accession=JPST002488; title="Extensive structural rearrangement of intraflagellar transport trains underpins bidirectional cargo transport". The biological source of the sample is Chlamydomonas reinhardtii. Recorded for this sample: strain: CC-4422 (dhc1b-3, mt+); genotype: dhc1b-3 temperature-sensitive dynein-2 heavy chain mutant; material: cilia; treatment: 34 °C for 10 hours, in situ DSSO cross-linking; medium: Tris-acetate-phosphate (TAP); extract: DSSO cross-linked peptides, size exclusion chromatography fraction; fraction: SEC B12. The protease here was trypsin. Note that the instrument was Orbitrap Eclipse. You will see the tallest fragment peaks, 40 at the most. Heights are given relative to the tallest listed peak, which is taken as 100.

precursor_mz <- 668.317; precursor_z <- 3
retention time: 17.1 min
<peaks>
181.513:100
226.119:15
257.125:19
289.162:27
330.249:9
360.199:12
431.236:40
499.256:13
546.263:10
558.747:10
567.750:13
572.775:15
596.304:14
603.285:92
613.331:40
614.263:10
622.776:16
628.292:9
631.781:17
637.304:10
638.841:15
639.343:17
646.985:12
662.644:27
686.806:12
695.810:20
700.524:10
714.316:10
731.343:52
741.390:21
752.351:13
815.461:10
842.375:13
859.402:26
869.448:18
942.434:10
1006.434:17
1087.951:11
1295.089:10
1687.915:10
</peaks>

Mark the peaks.
289.16 (y3), 360.20 (y4), 431.24 (y5), 546.26 (y6), 603.29 (y7), 731.34 (y8), 859.40 (y9), 1006.43 (y10), 567.75 (y11++), 631.78 (y12++), 695.81 (y13++), 752.35 (y14++), 613.33 (b5), 741.39 (b6), 869.45 (b7), 499.26 (b8++), 572.78 (b9++), 714.32 (y8-NH3), 842.38 (y9-NH3), 942.43 (y10-CH4SO), 558.75 (y11-H2O++), 622.78 (y12-H2O++), 686.81 (y13-H2O++), 226.12 (b2-H2O), 596.30 (b5-NH3), 628.29 (b10-NH3++), 646.99 (prec-CH4SO+++), 662.64 (prec-NH3+++), 257.13 (internal QQ)

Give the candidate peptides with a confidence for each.
DKQQLQQQM[+15.9949]QQGDAAGGR, probability 99%

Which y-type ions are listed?
y3, y4, y5, y6, y7, y8, y9, y10, y11, y12, y13 and y14.

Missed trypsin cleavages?
1 in total, after K2.

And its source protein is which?
Uncharacterized protein (CHLRE_10g430700v5, A0A2K3D9U8), residues 2610 to 2627.